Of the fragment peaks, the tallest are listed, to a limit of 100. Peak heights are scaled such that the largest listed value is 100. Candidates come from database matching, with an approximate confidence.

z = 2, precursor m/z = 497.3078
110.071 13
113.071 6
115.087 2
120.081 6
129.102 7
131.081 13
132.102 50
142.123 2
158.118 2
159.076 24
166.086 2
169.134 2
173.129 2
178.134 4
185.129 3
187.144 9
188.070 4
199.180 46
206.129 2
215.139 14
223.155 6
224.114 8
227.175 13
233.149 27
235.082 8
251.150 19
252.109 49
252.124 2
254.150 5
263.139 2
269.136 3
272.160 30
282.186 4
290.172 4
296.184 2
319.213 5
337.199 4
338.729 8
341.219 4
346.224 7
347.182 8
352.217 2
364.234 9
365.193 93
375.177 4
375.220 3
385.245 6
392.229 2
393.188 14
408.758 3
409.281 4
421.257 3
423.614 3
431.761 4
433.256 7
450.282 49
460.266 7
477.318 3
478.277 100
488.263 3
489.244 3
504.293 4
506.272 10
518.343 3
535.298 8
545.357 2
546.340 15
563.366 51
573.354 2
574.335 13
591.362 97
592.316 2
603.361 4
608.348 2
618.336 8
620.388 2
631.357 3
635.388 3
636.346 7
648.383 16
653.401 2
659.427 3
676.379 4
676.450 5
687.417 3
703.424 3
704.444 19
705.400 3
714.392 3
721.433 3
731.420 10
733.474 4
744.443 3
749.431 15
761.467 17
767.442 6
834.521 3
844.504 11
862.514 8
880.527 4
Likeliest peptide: ILNHLIGTL (99%)
Chemical formula: C46H80N12O12
Bond coverage: 8 of 8
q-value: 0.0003
Protein match: 3-hydroxyisobutyryl-CoA hydrolase, mitochondrial (hach-1, Q19278)
Taxon: Caenorhabditis elegans
Stretches of unproven order: none
Explained peaks: 110.071 -> imm(H), 131.081 -> int GT-28, 132.102 -> y1, 159.076 -> int GT, 199.180 -> a2, 215.139 -> y2-18, 223.155 -> int HL-28, 224.114 -> int NH-28, 227.175 -> b2, 233.149 -> y2, 251.150 -> int HL, 252.109 -> int NH, 272.160 -> y3-18, 290.172 -> y3, 296.184 -> b5(2+), 341.219 -> b3, 364.234 -> int HLI, 365.193 -> int LNH, 375.220 -> y7-18(2+), 385.245 -> y4-18, 421.257 -> int HLIG, 431.761 -> b8(2+), 450.282 -> a4, 460.266 -> b4-18, 478.277 -> b4, 563.366 -> a5, 573.354 -> b5-18, 574.335 -> b5-17, 591.362 -> b5, 635.388 -> y6-18, 653.401 -> y6, 676.450 -> a6, 687.417 -> b6-17, 704.444 -> b6, 733.474 -> a7, 744.443 -> b7-17, 749.431 -> y7-18, 761.467 -> b7, 767.442 -> y7, 834.521 -> a8, 844.504 -> b8-18, 862.514 -> b8, 880.527 -> y8

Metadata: Material from Caenorhabditis elegans was analysed. Conditions of this sample: strain: syp-4::ha(ie29); gfp::cosa-1(meIs8); genotype: HA-tagged SYP-4, GFP-tagged COSA-1; material: meiotic nuclei from germline; time: young adult (48 hours after L1); medium: peptone-enriched nematode growth medium with E. coli OP50; treatment: bait: anti-HA antibody (SYP-4::HA); extract: anti-HA immunoprecipitation, in-gel digestion. The peptides come from proteins digested with chymotrypsin.